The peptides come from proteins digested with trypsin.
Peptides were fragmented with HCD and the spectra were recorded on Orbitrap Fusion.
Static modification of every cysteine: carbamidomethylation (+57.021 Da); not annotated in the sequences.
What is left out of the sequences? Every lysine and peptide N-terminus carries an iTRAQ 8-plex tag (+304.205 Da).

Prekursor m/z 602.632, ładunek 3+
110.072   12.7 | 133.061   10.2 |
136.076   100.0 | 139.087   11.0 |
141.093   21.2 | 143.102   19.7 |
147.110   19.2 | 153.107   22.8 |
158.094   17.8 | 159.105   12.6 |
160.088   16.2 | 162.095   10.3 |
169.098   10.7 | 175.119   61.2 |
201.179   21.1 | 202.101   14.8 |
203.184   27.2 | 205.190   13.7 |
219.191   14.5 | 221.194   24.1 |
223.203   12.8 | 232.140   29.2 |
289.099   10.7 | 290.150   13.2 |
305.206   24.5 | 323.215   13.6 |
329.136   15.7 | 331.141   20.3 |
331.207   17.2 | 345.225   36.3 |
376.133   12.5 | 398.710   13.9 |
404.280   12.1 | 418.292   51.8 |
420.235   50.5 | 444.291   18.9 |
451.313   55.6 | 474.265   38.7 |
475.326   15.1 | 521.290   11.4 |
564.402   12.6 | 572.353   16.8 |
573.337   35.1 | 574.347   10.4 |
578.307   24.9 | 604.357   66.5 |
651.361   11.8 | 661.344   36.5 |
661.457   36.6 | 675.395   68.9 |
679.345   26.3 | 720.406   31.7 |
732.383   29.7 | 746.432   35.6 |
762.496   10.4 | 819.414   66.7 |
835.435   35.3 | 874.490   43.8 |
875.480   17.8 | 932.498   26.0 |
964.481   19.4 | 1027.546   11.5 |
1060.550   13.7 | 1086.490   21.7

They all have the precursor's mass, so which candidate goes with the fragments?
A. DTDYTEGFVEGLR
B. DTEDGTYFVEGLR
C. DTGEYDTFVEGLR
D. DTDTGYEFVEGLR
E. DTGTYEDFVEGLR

DTGTYEDFVEGLR, candidate E. b and y ions matched in the spectrum: 8 for A, 8 for B, 9 for C, 8 for D and 12 for E.

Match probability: 99%
Assigned peaks:
immonium Y: 136.076
y1-NH3: 158.094
y1: 175.119
y3: 345.225
b1: 420.235
y4: 474.265
b2: 521.290
y5: 573.337
b3: 578.307
a4: 651.361
b4-H2O: 661.344
b4: 679.345
y6: 720.406
y7: 835.435
y8: 964.481
b7: 1086.490